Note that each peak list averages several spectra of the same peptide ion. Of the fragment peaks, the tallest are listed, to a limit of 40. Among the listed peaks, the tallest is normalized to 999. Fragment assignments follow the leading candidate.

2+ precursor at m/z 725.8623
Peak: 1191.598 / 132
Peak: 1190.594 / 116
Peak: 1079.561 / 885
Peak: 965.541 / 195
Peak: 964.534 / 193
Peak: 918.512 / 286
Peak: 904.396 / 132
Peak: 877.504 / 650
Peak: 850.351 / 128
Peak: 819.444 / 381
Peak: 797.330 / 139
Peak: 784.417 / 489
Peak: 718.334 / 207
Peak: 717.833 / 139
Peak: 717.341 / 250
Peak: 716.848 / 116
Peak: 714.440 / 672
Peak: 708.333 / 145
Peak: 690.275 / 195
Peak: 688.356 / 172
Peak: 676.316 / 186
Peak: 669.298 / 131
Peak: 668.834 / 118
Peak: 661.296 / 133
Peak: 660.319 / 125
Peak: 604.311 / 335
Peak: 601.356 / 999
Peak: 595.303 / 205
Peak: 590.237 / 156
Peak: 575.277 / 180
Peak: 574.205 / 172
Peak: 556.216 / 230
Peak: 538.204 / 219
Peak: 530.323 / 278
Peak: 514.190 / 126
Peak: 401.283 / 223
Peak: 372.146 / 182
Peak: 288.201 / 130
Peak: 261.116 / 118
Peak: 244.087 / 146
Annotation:
  244.087 b3
  288.201 y2
  372.146 b4
  401.283 y3
  530.323 y4
  574.205 b6
  595.303 y10-H2O 2+
  601.356 y5
  604.311 y10 2+
  660.319 y11-NH3 2+
  668.834 y11 2+
  714.440 y6
  716.848 prec-H2O 2+
  717.341 prec-NH3 2+
  717.833 prec-NH3 2+ isotope
  718.334 prec-NH3 2+ 2nd isotope
  850.351 b8
  877.504 y7
  964.534 y8
  965.541 y8 isotope
  1079.561 y9
  1190.594 y10-NH3
  1191.598 y10-NH3 isotope
Leading candidate: GGEQN(deam)SYLAELLR
Estimated probability: 99%
Modified residues: deamidation on N5; Molecular formula: C62H99N17O23; Calculated monoisotopic mass: 1449.7100 Da; Share of listed intensity explained: 66%; Bonds covered: 10 of 12; Residues the ladder does not order: L12-R13

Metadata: Sample: Zea mays. Ions fragmented via CID.